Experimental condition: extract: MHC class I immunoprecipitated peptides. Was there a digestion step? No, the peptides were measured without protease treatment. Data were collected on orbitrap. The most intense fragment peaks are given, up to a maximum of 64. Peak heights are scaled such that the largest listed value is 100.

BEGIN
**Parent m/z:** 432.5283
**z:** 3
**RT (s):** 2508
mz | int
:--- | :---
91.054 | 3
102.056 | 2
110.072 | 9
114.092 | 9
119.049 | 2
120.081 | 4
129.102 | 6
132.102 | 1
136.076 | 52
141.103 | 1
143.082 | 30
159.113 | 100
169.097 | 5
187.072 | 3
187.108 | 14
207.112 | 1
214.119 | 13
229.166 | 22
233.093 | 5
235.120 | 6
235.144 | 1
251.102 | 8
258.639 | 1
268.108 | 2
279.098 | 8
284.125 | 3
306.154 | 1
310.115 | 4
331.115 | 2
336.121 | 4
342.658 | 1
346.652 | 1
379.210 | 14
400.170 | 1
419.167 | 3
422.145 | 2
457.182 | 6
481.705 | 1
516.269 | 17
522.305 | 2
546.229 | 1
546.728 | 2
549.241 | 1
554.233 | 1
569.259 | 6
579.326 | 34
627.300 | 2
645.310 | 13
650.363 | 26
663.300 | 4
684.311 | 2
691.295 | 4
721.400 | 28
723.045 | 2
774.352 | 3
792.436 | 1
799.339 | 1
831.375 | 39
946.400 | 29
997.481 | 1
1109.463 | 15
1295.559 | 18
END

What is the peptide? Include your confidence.
1) SVYDGEEHGRF | 99%

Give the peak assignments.
379.210: y3, 516.269: y4, 258.639: y4++, 645.310: y5, 774.352: y6, 831.375: y7, 946.400: y8, 1109.463: y9, 187.108: b2, 627.300: y5-H2O, 546.229: y9-H2O++, 546.728: y9-NH3++, 169.097: b2-H2O, 159.113: a2, 1295.559: parent, 187.072: int. GE, 251.102: int. YD-CO, 279.098: int. YD, 336.121: int. YDG, 102.056: imm E, 110.072: imm H, 120.081: imm F, 136.076: imm Y

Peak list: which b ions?
b2.

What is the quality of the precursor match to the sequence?
The calculated m/z comes out at 432.5266, for an error of +4.0 ppm.

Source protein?
Exocyst complex component 6B (EXOC6B, Q9Y2D4), residues 39 to 49.

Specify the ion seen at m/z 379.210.
The peak at m/z 379.210 belongs to y3, i.e. the last 3 residues (GRF), charge 1+.